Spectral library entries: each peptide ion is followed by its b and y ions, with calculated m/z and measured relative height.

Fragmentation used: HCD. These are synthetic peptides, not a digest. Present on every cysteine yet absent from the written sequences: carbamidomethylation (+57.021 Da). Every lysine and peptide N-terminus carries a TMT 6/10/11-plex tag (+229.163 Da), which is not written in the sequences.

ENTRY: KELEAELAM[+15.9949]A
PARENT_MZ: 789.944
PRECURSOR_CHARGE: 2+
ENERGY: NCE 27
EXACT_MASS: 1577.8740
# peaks
671.90=100 (b8++)
636.38=64 (b7++)
579.84=46 (b6++)
745.42=46 (b9++)
237.09=25 (y2)
308.13=14 (y3)
1158.68=10 (b6)
1271.76=9 (b7)
1342.80=8 (b8)
515.32=5 (b5++)
421.21=4 (y4)
958.60=4 (b4)
1029.63=3 (b5)
587.43=2 (b1)
716.47=2 (b2)
829.55=2 (b3)
$$$$

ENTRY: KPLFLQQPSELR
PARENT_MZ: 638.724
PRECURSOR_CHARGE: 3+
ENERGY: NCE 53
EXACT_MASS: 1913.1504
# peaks
175.12=100 (y1)
288.20=77 (y2)
399.29=65 (b3++)
294.22=52 (b1++)
472.82=44 (b4++)
587.43=44 (b1)
601.33=26 (y5)
342.74=25 (b2++)
504.28=10 (y4)
529.36=10 (b5++)
797.56=7 (b3)
417.25=6 (y3)
593.39=4 (b6++)
729.39=4 (y6)
857.45=4 (y7)
944.63=4 (b4)
684.48=3 (b2)
970.53=2 (y8)
1327.74=2 (y11)
1057.72=1 (b5)
$$$$

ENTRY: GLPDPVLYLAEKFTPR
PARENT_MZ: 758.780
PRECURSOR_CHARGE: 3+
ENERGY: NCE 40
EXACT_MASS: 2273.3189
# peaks
612.36=100 (b4)
400.28=37 (b2)
831.99=37 (y12++)
287.19=28 (b1)
808.48=26 (b6)
1077.63=20 (y7)
1353.77=20 (y9)
1190.71=16 (y8)
921.56=12 (b7)
175.12=10 (y1)
272.17=10 (y2)
1466.86=10 (y10)
877.55=9 (y5)
938.03=9 (y14++)
677.39=8 (y9++)
709.41=8 (b5)
1084.62=8 (b8)
439.28=7 (y5++)
1006.59=7 (y6)
733.93=6 (y10++)
520.29=4 (y4)
595.86=4 (y8++)
373.22=3 (y3)
539.32=3 (y7++)
783.47=3 (y11++)
878.03=3 (b12++)
889.51=3 (y13++)
1197.71=3 (b9)
1662.98=3 (y12)
1050.61=2 (b15++)
1565.93=2 (y11)
503.80=1 (y6++)
$$$$

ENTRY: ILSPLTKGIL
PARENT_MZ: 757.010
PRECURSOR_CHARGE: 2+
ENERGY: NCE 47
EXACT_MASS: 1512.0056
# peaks
343.25=100 (b1)
456.34=37 (b2)
543.37=26 (b3)
659.47=8 (y4)
760.51=8 (y5)
970.65=6 (y7)
753.51=5 (b5)
1057.68=3 (y8)
606.41=2 (b7++)
634.92=2 (b8++)
854.55=2 (b6)
873.60=2 (y6)
640.42=1 (b4)
1170.77=1 (y9)
$$$$

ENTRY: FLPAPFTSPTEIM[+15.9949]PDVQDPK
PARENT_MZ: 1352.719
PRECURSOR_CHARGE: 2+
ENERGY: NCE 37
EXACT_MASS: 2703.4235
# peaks
473.33=100 (y2)
490.32=32 (b2)
377.24=30 (b1)
658.41=13 (b4)
376.28=5 (y1)
1027.56=5 (y7)
587.38=4 (b3)
588.36=3 (y3)
815.48=3 (y5)
716.41=2 (y4)
902.53=2 (b6)
1003.58=2 (b7)
1090.61=2 (b8)
1417.76=1 (b11)
$$$$

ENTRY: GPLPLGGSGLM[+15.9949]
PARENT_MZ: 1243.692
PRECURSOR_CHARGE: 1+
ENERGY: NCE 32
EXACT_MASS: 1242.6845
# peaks
497.33=100 (b3)
707.47=49 (b5)
1078.65=45 (b10)
764.49=30 (b6)
965.56=30 (b9)
747.37=25 (y8)
908.54=24 (b8)
821.51=22 (b7)
287.19=12 (b1)
594.38=9 (b4)
384.24=7 (b2)
957.51=5 (y10)
537.23=3 (y6)
166.05=1 (y1)
279.14=1 (y2)
860.45=1 (y9)
$$$$